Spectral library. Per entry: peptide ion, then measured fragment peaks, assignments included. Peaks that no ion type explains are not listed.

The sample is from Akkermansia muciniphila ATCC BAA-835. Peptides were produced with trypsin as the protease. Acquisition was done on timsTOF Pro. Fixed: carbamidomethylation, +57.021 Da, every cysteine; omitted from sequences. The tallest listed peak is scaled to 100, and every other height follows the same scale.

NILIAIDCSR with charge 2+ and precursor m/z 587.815
<peaks>
200.1402(6) = a2
228.1344(10) = b2
298.2145(1) = int. LIA
313.2210(2) = a3
323.2128(1) = b3-H2O
341.2180(28) = b3
417.7137(2) = y7++
422.1826(10) = y3
454.2994(3) = b4
520.1807(2) = y4-NH3
525.3377(5) = b5
537.2092(16) = y4
633.2684(2) = y5-NH3
650.2908(29) = y5
703.3101(3) = y6-H2O
721.3260(100) = y6
816.3902(1) = y7-H2O
817.3897(2) = y7-NH3
834.4101(71) = y7
947.4958(53) = y8
</peaks>
How sure: 99%

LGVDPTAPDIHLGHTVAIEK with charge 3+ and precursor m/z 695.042
<peaks>
270.1801(3) = b3
272.1253(2) = int. GVD
385.2074(27) = b4
482.2224(3) = int. PTAPD
482.2549(1) = b5
609.3516(3) = y11++
609.8524(4) = y11++ 13C
638.3376(2) = y18+++
654.3434(3) = b7
660.3937(2) = y6
854.4650(4) = y8
866.4227(2) = b9
967.5528(3) = y9
979.5110(1) = b10
1429.7758(22) = y13
1500.8099(12) = y14
1583.8469(1) = y15-H2O
1601.8590(8) = y15
1680.9042(3) = y16-H2O
1698.9119(100) = y16
1795.9229(4) = y17-H2O
1813.9371(40) = y17
1970.0261(8) = y19
2083.1113(77) = precursor
</peaks>
How sure: 99%

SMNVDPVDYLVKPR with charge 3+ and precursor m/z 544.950
<peaks>
219.0822(6) = b2
246.0911(4) = int. MN
272.1720(9) = y2
277.1551(3) = int. YL
279.0961(3) = int. DY
333.1210(15) = b3
400.2653(8) = y3
427.1801(6) = int. DPVD
432.1929(3) = b4
437.2437(6) = y7-NH3++
495.2911(5) = y8++
499.3287(10) = y4
530.1983(3) = b5-NH3
538.9454(7) = precursor-H2O+++
592.3250(9) = y10-H2O++
612.4151(7) = y5
699.3669(7) = y12-NH3++
764.8940(3) = y13-NH3++
775.4768(18) = y6
841.3436(5) = b8-NH3
890.5025(49) = y7
989.5673(5) = y8
1086.6270(100) = y9
1201.6517(77) = y10
1300.7163(25) = y11
1414.7644(30) = y12
</peaks>
How sure: 99%

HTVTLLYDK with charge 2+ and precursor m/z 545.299
<peaks>
239.1113(3) = b2
262.1414(2) = y2
425.2006(11) = y3
439.2262(1) = b4
534.3034(6) = b5-H2O
538.2870(3) = y4
552.3145(4) = b5
647.3801(4) = b6-H2O
651.3705(2) = y5
665.3955(6) = b6
752.4177(7) = y6
810.4590(1) = b7-H2O
828.4675(3) = b7
851.4838(9) = y7
925.4670(1) = b8-H2O
952.5339(7) = y8
1089.5905(100) = precursor
</peaks>
How sure: 99%

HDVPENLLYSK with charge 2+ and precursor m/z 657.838
<peaks>
253.0926(3) = b2
334.1502(3) = b3-H2O
352.1605(6) = b3
397.2079(3) = y3
510.2893(2) = y4
567.3114(1) = int. PENLL
648.8311(1) = precursor-H2O++
649.3378(1) = precursor-H2O++ 13C
692.2972(2) = b6
805.3801(3) = b7
918.4631(4) = b8
963.5097(8) = y8
1062.5752(2) = y9
1177.6112(2) = y10
1314.6627(100) = precursor
</peaks>
How sure: 99%